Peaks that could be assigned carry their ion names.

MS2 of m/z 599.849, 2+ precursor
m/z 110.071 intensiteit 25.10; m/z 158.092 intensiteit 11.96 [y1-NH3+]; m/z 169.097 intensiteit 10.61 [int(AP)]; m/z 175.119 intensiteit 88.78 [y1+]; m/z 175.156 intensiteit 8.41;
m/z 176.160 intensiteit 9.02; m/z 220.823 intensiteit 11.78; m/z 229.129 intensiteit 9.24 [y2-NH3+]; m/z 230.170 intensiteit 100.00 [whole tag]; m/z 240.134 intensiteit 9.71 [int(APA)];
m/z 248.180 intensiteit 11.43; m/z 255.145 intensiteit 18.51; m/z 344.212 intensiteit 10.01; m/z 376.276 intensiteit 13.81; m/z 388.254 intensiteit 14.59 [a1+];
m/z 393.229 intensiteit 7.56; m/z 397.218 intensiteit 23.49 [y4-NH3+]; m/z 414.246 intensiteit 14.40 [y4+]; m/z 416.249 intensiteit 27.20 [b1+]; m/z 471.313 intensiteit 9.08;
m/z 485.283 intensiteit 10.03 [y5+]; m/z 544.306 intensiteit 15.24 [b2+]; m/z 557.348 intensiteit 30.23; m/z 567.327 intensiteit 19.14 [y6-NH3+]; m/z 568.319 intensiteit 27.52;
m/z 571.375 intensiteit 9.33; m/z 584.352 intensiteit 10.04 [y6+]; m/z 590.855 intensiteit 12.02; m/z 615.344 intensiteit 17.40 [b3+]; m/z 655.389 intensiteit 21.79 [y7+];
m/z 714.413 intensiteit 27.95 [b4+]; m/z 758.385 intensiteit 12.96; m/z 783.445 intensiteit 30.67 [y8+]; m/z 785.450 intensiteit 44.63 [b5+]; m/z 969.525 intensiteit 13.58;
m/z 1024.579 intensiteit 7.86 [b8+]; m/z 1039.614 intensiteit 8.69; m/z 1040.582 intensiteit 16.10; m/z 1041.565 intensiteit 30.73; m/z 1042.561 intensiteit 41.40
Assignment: (tmt)-WQAVAPAAR
Chance of being right: 0.99
Not ruled out: nothing close
Matched intensity: 61%
Bonds covered: 6 of 8
Neutral mass: 1197.683 Da

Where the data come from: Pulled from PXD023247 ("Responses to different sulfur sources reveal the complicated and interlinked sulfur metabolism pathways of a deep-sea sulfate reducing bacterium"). Species sampled: Oceanidesulfovibrio marinus. The sample: run type: fraction series; strain: CS1; material: cells. The proteins were cleaved with trypsin. Instrument and fragmentation method: Q Exactive Plus, HCD.